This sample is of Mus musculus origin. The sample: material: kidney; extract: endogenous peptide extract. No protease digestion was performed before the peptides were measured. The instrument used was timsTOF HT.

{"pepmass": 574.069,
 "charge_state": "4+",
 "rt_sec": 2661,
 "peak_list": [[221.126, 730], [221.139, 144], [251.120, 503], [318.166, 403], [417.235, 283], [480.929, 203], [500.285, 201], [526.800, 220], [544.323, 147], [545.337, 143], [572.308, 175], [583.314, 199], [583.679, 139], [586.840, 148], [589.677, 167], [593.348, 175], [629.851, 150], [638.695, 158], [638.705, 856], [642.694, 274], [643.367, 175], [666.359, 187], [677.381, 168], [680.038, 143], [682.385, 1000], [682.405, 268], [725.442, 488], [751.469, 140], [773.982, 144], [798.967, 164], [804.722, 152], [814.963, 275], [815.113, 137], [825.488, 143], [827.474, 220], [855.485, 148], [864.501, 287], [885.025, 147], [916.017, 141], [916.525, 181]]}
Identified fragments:
ion	m/z
y3 +PTT	318.166
y4 +V	417.235
y5 +K	545.337
y9++	500.285
y14++	827.474
y15+++ +L	589.677
y16+++ +F	638.705
y17+++ +M	682.385
a2	221.126
Peptide call: TFMFLEQLRKHFGIKVPTT - 0.90
Elemental formula: C108H169N27O26S
Calculated mass: 2292.2453 Da
Matched intensity: 40%
Bond coverage: 8 of 18
From protein: Mitochondrial dicarboxylate carrier (Slc25a10, Q9QZD8)
Protein positions: 269-287
Taxon: Mus musculus